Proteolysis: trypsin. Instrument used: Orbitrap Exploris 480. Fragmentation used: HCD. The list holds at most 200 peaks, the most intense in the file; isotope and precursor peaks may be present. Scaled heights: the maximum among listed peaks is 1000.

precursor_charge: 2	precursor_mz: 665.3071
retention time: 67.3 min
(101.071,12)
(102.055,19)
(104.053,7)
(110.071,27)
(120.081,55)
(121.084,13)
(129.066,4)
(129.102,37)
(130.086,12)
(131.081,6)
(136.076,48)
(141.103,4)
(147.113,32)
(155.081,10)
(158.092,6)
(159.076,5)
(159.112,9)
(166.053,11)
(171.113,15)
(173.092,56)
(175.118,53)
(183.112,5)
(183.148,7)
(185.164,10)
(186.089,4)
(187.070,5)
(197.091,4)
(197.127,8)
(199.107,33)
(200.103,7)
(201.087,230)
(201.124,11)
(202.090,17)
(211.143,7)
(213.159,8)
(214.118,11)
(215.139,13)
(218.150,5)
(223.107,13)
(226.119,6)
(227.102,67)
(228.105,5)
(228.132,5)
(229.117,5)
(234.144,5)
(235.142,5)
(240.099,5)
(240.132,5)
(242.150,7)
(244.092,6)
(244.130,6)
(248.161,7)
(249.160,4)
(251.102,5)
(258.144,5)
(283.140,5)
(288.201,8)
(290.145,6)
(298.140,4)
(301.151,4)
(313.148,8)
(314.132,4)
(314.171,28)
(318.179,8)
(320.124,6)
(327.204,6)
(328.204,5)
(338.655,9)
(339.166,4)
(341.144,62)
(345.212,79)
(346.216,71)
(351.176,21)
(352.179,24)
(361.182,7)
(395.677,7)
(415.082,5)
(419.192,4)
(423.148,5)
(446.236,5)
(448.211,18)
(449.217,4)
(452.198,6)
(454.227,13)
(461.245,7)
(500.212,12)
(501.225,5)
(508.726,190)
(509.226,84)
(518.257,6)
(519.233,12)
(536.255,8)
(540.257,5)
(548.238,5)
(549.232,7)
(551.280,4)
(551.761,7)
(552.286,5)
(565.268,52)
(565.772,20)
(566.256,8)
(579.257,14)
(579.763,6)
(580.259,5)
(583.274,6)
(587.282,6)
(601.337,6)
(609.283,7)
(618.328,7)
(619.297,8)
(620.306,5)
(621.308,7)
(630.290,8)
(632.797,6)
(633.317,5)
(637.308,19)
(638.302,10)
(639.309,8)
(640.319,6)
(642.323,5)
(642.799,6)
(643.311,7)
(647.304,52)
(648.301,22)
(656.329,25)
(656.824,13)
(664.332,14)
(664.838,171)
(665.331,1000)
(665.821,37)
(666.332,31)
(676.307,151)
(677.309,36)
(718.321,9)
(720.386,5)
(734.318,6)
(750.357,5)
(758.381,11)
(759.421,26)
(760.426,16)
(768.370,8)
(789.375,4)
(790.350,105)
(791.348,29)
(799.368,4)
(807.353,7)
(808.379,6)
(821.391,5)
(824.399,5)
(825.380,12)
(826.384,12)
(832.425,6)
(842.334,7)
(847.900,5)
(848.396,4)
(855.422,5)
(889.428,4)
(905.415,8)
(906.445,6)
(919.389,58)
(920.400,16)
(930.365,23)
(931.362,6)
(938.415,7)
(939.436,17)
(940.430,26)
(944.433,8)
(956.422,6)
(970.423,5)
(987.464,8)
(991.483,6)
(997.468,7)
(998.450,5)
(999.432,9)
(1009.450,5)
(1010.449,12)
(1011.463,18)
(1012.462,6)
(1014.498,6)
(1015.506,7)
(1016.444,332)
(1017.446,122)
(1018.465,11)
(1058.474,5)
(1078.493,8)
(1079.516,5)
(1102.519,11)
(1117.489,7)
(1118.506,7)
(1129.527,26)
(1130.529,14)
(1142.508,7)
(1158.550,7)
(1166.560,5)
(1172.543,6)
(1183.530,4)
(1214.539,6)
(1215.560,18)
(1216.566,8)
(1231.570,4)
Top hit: AELPENPMSADR (0.99)
PTMs: none | Chemical formula: C54H88N16O21S | Intensity explained: 41% | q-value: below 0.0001 | Order not shown by the fragments: A1-E2
Peak identities: 175.118 y1+; 290.145 y2+; 361.182 y3+; 448.211 y4+; 579.257 y5+; 676.307 y6+; 338.655 y6++; 790.350 y7+; 395.677 y7++; 919.389 y8+; 1016.444 y9+; 508.726 y9++; 1129.527 y10+; 565.268 y10++; 201.087 b2+; 314.171 b3+; 158.092 y1-NH3+; 500.212 y9-NH3++; 173.092 a2+; 131.081 internal SA-CO; 159.076 internal SA; 183.148 internal LP-CO; 187.070 internal AD; 199.107 internal PE-CO; 211.143 internal LP; 227.102 internal PE; 244.092 internal EN; 341.144 internal PEN; 454.227 internal LPEN; 102.055 imm. E; 104.053 imm. M; 202.090 b2+ isotope; 228.105 internal PE isotope; 449.217 y4+ isotope; 509.226 y9++ isotope; 565.772 y10++ isotope; 580.259 y5+ isotope; 677.309 y6+ isotope; 791.348 y7+ isotope; 920.400 y8+ isotope; 1017.446 y9+ isotope; 1130.529 y10+ isotope
Likely interfering peptide: IGFANGESFQEK (2+, m/z 663.82): 147.113 y1+; 171.113 b2+; 318.179 b3+; 551.280 y4+; 938.415 y8+; 1009.450 y9+